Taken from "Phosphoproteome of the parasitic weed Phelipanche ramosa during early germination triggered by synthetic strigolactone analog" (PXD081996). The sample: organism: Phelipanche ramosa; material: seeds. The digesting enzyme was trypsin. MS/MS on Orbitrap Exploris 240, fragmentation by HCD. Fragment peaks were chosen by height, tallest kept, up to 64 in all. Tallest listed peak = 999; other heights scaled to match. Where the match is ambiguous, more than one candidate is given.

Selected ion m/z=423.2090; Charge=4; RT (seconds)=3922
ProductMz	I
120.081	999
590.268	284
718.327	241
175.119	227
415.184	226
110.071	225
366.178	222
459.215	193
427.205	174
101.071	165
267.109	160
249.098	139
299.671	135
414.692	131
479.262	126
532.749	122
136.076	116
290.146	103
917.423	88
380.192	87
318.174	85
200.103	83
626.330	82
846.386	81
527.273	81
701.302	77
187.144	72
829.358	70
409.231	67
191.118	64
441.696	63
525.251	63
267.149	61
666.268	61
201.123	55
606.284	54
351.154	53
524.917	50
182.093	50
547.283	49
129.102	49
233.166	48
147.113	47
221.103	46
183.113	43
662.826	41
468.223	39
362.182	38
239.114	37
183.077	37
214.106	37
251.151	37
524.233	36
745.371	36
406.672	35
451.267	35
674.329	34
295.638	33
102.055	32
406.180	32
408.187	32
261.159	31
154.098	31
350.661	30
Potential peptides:
- VEHLFFAQQYHDR, near certain
Modified residues: none
Chemical formula: C78H108N22O21
Calculated mass: 1688.8059 Da
Share of listed intensity explained: 79%
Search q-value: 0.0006
Measured neutral mass: 1688.807 Da
Order not shown by the fragments: V1-H3
Assignments:
Imm-Q	101.071
Imm-E	102.055
Imm-H	110.071
Imm-F	120.081
Imm-Y	136.076
y1	175.119
internal AQ	200.103
a2	201.123
y3²⁺	214.106
internal LF-CO	233.166
internal EH-CO	239.114
internal EH-H2O	249.098
internal HL	251.151
internal LF	261.159
internal EH	267.109
y2	290.146
y4²⁺	295.638
y5-H2O²⁺	350.661
y5-NH3²⁺	351.154
internal EHL-H2O	362.182
b3	366.178
internal EHL	380.192
y6-H2O²⁺	414.692
y6-NH3²⁺	415.184
y3	427.205
a4	451.267
y7²⁺	459.215
b4	479.262
y8-NH3²⁺	524.233
y8²⁺	532.749
y4	590.268
y9²⁺	606.284
b5	626.330
y10²⁺	662.826
y5-NH3	701.302
y5	718.327
y6-NH3	829.358
y6	846.386
y7	917.423